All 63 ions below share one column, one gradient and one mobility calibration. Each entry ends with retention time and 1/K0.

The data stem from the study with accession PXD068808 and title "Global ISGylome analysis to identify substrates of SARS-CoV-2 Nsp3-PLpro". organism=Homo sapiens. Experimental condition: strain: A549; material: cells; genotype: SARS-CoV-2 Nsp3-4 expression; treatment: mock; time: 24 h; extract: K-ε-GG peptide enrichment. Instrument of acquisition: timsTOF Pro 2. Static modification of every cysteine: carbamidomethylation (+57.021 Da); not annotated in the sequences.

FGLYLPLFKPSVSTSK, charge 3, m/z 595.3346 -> 1/K0 0.846, RT 46.8 min
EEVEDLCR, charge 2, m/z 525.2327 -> 1/K0 0.816, RT 23.1 min
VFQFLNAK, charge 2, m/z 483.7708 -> 1/K0 0.784, RT 36.7 min
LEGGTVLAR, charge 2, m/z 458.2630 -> 1/K0 0.771, RT 28.2 min
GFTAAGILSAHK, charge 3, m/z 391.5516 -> 1/K0 0.729, RT 32.5 min
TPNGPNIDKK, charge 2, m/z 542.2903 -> 1/K0 0.815, RT 16.5 min
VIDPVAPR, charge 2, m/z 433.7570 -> 1/K0 0.749, RT 26.0 min
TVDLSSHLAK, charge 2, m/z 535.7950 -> 1/K0 0.849, RT 24.5 min
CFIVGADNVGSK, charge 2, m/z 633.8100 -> 1/K0 0.888, RT 30.6 min
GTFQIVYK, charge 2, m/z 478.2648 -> 1/K0 0.778, RT 32.3 min
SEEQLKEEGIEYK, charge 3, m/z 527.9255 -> 1/K0 0.775, RT 24.9 min
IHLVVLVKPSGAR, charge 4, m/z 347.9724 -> 1/K0 0.728, RT 30.6 min
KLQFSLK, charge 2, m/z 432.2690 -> 1/K0 0.767, RT 29.0 min
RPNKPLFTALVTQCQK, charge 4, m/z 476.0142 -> 1/K0 0.770, RT 31.6 min
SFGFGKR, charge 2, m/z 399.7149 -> 1/K0 0.722, RT 21.7 min
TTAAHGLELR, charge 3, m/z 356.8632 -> 1/K0 0.704, RT 22.9 min
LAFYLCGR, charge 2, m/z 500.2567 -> 1/K0 0.795, RT 36.6 min
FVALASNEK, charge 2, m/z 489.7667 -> 1/K0 0.795, RT 25.7 min
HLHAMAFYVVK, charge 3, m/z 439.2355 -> 1/K0 0.813, RT 31.0 min
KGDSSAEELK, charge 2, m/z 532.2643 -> 1/K0 0.823, RT 15.4 min
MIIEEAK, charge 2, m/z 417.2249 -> 1/K0 0.748, RT 24.4 min
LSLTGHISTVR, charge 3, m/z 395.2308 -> 1/K0 0.727, RT 28.4 min
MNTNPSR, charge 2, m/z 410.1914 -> 1/K0 0.714, RT 14.5 min
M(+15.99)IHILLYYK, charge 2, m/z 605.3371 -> 1/K0 0.886, RT 36.5 min
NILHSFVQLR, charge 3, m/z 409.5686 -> 1/K0 0.712, RT 36.4 min
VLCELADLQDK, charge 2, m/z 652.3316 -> 1/K0 0.914, RT 34.2 min
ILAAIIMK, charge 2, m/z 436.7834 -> 1/K0 0.759, RT 37.7 min
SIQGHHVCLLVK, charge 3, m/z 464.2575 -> 1/K0 0.773, RT 25.2 min
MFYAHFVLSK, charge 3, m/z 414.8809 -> 1/K0 0.753, RT 36.6 min
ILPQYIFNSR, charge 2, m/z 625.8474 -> 1/K0 0.888, RT 38.7 min
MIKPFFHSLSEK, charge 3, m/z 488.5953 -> 1/K0 0.780, RT 31.4 min
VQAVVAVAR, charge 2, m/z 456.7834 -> 1/K0 0.759, RT 25.0 min
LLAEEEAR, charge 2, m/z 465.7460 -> 1/K0 0.765, RT 17.5 min
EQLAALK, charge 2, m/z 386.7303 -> 1/K0 0.721, RT 24.3 min
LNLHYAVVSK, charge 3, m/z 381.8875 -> 1/K0 0.722, RT 28.8 min
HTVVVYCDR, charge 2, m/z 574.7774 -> 1/K0 0.836, RT 21.0 min
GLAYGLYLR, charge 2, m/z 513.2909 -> 1/K0 0.843, RT 38.5 min
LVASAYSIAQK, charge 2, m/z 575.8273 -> 1/K0 0.898, RT 28.5 min
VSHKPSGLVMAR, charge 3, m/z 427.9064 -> 1/K0 0.733, RT 20.1 min
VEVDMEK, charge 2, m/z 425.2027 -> 1/K0 0.738, RT 21.7 min
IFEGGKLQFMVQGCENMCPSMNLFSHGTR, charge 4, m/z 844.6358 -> 1/K0 0.965, RT 43.4 min
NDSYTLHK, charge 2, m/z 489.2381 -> 1/K0 0.766, RT 18.1 min
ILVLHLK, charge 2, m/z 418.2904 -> 1/K0 0.784, RT 32.0 min
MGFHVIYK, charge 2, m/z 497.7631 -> 1/K0 0.792, RT 30.0 min
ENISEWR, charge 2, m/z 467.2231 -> 1/K0 0.756, RT 26.8 min
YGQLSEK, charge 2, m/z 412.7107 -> 1/K0 0.731, RT 18.5 min
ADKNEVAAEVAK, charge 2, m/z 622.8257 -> 1/K0 0.867, RT 19.5 min
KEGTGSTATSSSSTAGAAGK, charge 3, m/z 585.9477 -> 1/K0 0.755, RT 13.5 min
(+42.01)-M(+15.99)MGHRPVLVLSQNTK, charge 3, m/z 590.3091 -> 1/K0 0.817, RT 30.4 min
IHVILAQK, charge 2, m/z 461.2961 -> 1/K0 0.792, RT 24.9 min
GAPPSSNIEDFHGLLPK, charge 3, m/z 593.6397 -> 1/K0 0.819, RT 37.2 min
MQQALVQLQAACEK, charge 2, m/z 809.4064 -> 1/K0 1.001, RT 32.6 min
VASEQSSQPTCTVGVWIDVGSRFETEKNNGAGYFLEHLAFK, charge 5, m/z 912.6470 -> 1/K0 1.033, RT 49.4 min
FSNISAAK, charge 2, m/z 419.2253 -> 1/K0 0.725, RT 20.8 min
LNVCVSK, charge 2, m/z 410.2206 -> 1/K0 0.721, RT 22.8 min
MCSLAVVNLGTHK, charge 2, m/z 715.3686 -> 1/K0 0.975, RT 32.7 min
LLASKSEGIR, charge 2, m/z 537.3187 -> 1/K0 0.809, RT 29.8 min
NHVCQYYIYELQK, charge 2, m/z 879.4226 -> 1/K0 1.031, RT 32.8 min
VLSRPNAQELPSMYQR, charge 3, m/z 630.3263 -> 1/K0 0.780, RT 30.4 min
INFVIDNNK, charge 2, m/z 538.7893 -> 1/K0 0.808, RT 32.3 min
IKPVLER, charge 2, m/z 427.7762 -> 1/K0 0.755, RT 23.1 min
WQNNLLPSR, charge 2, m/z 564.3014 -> 1/K0 0.850, RT 32.5 min
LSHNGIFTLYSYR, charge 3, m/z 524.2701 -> 1/K0 0.761, RT 37.5 min